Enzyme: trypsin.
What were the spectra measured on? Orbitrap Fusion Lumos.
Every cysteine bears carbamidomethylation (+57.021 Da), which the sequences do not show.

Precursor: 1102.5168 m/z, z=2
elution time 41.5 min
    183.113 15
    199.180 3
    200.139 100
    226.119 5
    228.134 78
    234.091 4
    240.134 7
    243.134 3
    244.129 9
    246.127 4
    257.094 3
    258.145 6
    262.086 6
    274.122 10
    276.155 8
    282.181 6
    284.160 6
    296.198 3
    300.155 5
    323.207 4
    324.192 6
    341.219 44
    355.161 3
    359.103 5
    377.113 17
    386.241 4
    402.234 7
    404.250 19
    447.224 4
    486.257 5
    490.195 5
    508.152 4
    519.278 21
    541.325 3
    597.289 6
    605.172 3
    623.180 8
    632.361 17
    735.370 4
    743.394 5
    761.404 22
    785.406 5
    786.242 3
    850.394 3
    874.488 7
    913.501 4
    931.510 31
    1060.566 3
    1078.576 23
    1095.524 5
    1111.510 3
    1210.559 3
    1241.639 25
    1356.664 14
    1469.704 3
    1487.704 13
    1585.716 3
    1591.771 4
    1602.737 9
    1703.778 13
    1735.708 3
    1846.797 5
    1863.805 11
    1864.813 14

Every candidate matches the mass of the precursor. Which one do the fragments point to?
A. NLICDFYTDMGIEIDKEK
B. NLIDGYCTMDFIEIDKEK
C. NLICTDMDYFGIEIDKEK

C
Count of matched b and y ions: 11 for A, 9 for B and 16 for C.

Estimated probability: 0.99
Fragment ions:
a2	200.14
b2	228.13
internal CT-CO	234.09
internal IE	243.13
internal DK	244.13
internal IC-CO	246.13
y2-H2O	258.15
internal CT	262.09
internal IC	274.12
y2	276.16
internal GIE	300.16
b3-H2O	323.21
b3-NH3	324.19
b3	341.22
internal CTD-H2O	359.10
internal CTD	377.11
y3-H2O	386.24
y3	404.25
internal FGIE	447.22
internal EIDK	486.26
internal ICTD	490.20
internal CTDM	508.15
y4	519.28
y5	632.36
y6-H2O	743.39
y6	761.40
y7	874.49
y8-H2O	913.50
y8	931.51
y9-H2O	1060.57
y9	1078.58
y10	1241.64
y11	1356.66
y12-H2O	1469.70
y12	1487.70
y13-NH3	1585.72
y13	1602.74
y14	1703.78
y15-NH3	1846.80
y15	1863.81
y15 isotope	1864.81